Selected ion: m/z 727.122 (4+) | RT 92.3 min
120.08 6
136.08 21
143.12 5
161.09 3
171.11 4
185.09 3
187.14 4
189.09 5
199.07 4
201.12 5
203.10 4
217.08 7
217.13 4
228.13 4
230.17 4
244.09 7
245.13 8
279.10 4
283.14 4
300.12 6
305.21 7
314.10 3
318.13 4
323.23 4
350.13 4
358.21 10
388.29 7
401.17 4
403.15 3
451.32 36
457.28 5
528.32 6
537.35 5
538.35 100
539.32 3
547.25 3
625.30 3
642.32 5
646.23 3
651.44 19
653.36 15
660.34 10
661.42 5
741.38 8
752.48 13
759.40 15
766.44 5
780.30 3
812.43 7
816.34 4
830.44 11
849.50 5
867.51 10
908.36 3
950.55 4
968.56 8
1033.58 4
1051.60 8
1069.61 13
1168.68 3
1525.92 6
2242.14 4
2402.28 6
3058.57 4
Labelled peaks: [(451.32, "y1"), (538.35, "y2"), (651.44, "y3"), (752.48, "y4"), (867.51, "y5"), (968.56, "y6"), (1069.61, "y7"), (1168.68, "y8"), (189.09, "b2"), (547.25, "b5"), (660.34, "b6"), (759.40, "b7"), (830.44, "b8"), (849.50, "y5-H2O"), (950.55, "y6-H2O"), (1051.60, "y7-H2O"), (642.32, "b6-H2O"), (812.43, "b8-H2O"), (161.09, "a2"), (143.12, "internal VA-CO"), (171.11, "internal VA"), (185.09, "internal TT-H2O"), (199.07, "internal SE-H2O"), (201.12, "internal VT"), (203.10, "internal TT"), (217.08, "internal SE"), (217.13, "internal PF-CO"), (228.13, "internal VQ"), (244.09, "internal QD"), (245.13, "internal PF"), (279.10, "internal DY"), (300.12, "internal TTD-H2O"), (318.13, "internal TTD"), (350.13, "internal ADY"), (358.21, "internal PFL"), (403.15, "internal DSEA"), (457.28, "internal PFLV"), (528.32, "internal PFLVA"), (120.08, "F immonium"), (136.08, "Y immonium"), (305.21, "intact tag")]
Candidates, best first:
1. TSNPFLVAVQDSEADYVTTDTLSK(tmtpro) (confidence 0.99)
Monoisotopic mass: 2904.4565 Da | Share of listed intensity explained: 79% | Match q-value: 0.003 | Taxon: Rattus norvegicus

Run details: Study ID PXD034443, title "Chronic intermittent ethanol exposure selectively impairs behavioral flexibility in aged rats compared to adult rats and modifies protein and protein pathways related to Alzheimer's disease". Taxonomy: Rattus norvegicus. Sample conditions: material: hippocampus; time: aged (70 weeks old at start); tmt mix: ethanol gavage and water gavage rats; fraction: 16. Digested with trypsin. Note that the instrument was Q Exactive HF.